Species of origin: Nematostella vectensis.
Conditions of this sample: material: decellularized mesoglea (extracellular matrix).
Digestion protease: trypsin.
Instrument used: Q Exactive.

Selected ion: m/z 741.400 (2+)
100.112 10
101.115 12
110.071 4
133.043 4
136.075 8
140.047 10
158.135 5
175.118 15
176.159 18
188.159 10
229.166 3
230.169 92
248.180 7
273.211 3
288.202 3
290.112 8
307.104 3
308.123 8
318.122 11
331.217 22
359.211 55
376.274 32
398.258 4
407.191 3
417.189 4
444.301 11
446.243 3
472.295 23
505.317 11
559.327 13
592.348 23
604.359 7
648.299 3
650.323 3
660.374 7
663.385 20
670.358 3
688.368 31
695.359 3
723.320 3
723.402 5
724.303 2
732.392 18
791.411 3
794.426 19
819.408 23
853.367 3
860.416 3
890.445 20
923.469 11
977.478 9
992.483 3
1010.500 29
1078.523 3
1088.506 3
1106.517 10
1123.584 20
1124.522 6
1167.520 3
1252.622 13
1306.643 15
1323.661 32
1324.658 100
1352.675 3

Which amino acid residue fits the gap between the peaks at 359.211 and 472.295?
The residue mass of leucine or isoleucine (L/I) is 113.084, which matches the gap of 113.084.

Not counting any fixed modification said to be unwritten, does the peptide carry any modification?
Yes, as follows: a TMT 6/10/11-plex tag on the N-terminus and a TMT 6/10/11-plex tag on K9.

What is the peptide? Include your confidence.
1. [+229.1629]-EISEMASEK[+229.1629] (near certain)

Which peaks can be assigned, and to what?
whole tag 230.169
a1 331.217
b1 359.211
y1 376.274
a2 444.301
b2 472.295
y2 505.317
b3 559.327
y3 592.348
a4 660.374
y4 663.385
b4-H2O 670.358
b4 688.368
precursor-H2O²⁺ 732.392
a5 791.411
y5 794.426
b5 819.408
b6 890.445
y6 923.469
b7 977.478
y7-H2O 992.483
y7 1010.500
a8 1078.523
b8-H2O 1088.506
b8 1106.517
y8 1123.584